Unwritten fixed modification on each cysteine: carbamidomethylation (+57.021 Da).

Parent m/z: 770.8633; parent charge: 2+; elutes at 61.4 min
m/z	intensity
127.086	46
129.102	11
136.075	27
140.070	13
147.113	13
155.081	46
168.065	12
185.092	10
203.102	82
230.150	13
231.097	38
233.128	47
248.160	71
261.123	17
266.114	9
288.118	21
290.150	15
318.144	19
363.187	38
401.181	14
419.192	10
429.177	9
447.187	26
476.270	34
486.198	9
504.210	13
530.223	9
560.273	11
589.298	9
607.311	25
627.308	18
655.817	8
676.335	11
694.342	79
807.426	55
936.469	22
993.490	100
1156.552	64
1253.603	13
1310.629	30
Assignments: [(147.11, "y1"), (248.16, "y2"), (363.19, "y3"), (476.27, "y4"), (607.31, "y5"), (694.34, "y6"), (807.43, "y7"), (936.47, "y8"), (993.49, "y9"), (1156.55, "y10"), (1253.60, "y11"), (627.31, "y11++"), (1310.63, "y12"), (655.82, "y12++"), (231.10, "b2"), (288.12, "b3"), (129.10, "y1-H2O"), (230.15, "y2-H2O"), (589.30, "y5-H2O"), (676.34, "y6-H2O"), (530.22, "b5-H2O"), (203.10, "a2"), (127.09, "int. GP-CO"), (155.08, "int. GP"), (233.13, "int. PY-CO"), (261.12, "int. PY"), (318.14, "int. GPY"), (447.19, "int. EGPY"), (560.27, "int. PYGEI"), (136.08, "Imm-Y")]
Sequences that fit: {"TEGPYGEISMLDTK": 0.99}
Molecular formula: C66H105N15O25S
Monoisotopic mass: 1539.7127 Da
Share of listed intensity explained: 90%
Backbone bonds with an ion: 12 of 13
From protein: Supervillin (SVIL, O95425)
Position in protein: 578-591
Stretches of unproven order: T1-E2

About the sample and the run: This sample is of Homo sapiens origin. Recorded for this sample: clinical group: histologically normal; time: adult; material: prostate; extract: basic reversed-phase peptide fractionation; method: basic reversed-phase fractionation, LTQ Orbitrap Elite; fraction: 03. Digestion protease: trypsin. Dissociation method: HCD.